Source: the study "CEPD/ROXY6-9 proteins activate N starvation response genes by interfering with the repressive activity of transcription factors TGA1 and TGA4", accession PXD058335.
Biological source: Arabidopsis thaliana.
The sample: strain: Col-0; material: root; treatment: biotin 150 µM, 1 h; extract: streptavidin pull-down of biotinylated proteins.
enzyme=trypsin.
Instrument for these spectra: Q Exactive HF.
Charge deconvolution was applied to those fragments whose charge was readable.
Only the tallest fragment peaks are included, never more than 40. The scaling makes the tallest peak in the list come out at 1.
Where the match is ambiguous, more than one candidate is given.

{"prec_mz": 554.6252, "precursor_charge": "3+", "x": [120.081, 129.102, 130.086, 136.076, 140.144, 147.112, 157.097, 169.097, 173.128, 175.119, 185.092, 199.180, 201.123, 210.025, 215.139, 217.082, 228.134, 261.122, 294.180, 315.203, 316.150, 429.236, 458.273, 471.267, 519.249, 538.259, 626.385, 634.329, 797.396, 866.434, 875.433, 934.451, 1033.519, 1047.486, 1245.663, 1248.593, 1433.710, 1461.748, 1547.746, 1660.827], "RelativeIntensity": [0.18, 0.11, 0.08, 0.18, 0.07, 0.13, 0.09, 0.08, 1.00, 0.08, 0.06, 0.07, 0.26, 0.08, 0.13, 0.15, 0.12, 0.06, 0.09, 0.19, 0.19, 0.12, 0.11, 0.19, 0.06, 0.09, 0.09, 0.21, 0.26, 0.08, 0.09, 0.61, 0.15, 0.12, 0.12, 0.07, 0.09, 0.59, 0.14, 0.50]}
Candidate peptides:
* SLSEVLVHYYPAAGR - secure
Formula: C76H116N20O22
Monoisotopic mass: 1660.8573 Da
Bond coverage: 8 of 14
Species: Arabidopsis thaliana
What each peak is: a2 at 173.128, y8 at 934.451, y13 at 1461.748, y7 at 797.396, b2 at 201.123, y6 at 634.329, y5 at 471.267, int SEV at 316.150, Y immonium at 136.076, y9 at 1033.519, int SE at 217.082, int LSEV at 429.236, y11 at 1245.663, y1 at 175.119, int PA at 169.097, int YP at 261.122